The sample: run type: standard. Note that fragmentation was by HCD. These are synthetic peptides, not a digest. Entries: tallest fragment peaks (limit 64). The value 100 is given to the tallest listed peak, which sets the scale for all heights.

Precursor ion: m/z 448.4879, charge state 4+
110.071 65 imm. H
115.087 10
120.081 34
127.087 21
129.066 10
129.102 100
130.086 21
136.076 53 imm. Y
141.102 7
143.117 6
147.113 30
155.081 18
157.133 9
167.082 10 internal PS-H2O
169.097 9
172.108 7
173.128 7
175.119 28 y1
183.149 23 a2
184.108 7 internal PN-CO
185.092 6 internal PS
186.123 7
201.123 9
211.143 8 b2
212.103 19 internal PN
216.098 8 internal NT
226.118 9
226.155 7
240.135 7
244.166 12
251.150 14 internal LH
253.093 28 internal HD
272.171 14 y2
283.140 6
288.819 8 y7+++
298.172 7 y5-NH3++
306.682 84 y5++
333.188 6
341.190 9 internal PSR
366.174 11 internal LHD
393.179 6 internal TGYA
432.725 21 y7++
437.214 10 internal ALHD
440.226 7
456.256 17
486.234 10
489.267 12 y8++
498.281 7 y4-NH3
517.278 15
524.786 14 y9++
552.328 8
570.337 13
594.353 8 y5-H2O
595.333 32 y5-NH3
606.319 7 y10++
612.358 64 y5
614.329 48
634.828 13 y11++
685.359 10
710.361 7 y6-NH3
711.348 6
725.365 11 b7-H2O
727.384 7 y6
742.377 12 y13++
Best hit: LPPNTGYALHDPSRPR [0.99]
Chemical formula: C79H123N25O23
Theoretical neutral mass: 1789.9224 Da
Explained intensity: 56%
Backbone bonds with an ion: 11 of 15
Stretches of unproven order: L1-P2, N4-T5, P12-R14